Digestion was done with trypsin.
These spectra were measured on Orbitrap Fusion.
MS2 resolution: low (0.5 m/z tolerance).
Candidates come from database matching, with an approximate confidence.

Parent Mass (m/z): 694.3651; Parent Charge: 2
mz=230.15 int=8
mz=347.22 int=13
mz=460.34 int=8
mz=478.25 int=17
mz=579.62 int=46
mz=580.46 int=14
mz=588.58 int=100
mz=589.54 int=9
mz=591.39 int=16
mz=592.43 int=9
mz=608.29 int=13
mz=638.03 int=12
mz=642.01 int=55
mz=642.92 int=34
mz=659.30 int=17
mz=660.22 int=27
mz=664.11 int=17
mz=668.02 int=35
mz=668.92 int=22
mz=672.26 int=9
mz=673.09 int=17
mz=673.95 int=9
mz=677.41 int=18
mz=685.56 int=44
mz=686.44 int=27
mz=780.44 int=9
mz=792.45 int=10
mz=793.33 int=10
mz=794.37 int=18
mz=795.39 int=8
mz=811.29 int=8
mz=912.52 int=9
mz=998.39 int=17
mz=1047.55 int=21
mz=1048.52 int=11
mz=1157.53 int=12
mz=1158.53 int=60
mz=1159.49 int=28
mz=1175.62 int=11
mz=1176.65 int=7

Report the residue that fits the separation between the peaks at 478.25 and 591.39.
The interval measures 113.14 and matches leucine or isoleucine (L/I), residue mass 113.08.

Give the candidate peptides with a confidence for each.
LVQNNDILMAEK, 0.99

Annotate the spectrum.
y10²⁺ = 588.58, y10-NH3 = 1158.53, precursor-H2O²⁺ = 685.56, y10-NH3 isotope = 1159.49, y9 = 1047.55, y4 = 478.25, y5 = 591.39, y3 = 347.22, y11²⁺ = 638.03, y10-H2O = 1157.53, y10 = 1175.62, y9 isotope = 1048.52, b7-NH3 = 780.44, y4-H2O = 460.34, y10 isotope = 1176.65

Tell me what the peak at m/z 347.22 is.
The peak at m/z 347.22 is y3: the last 3 residues (AEK), charge 1+.

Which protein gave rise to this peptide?
Toxic anion resistance protein (B2M23_10605, A0AAC9QUK8), residues 253 to 264 (other genes whose proteins hold it: 1).

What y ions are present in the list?
y3, y4, y5, y9, y10 and y11.